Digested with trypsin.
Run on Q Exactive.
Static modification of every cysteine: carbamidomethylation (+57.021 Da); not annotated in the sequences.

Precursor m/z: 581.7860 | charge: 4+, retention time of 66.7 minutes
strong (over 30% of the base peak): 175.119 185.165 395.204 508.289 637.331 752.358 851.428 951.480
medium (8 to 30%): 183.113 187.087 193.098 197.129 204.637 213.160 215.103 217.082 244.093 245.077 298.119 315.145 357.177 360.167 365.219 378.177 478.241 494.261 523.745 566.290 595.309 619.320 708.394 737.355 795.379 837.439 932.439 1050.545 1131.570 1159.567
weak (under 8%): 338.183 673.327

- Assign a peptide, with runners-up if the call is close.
  GTYRPGYHGGIWQVDEIGYR
Confidence: firm, 99%
Runners-up: nothing close

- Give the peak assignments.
  175.119: y1, 215.103: internal VD, 217.082: internal DE-CO, 245.077: internal DE, 315.145: internal WQ, 338.183: y2, 378.177: y3-NH3, 395.204: y3, 478.241: b4, 508.289: y4, 523.745: b10++, 619.320: y5-H2O, 637.331: y5, 673.327: b12++, 737.355: b13++, 752.358: y6, 795.379: b7, 851.428: y7, 932.439: b8, 1131.570: a11, 1159.567: b11

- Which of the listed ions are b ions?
  b4, b7, b8, b10, b11, b12 and b13.

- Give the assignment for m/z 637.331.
  Peak m/z 637.331 -> y5: the last 5 residues (EIGYR), charge 1+.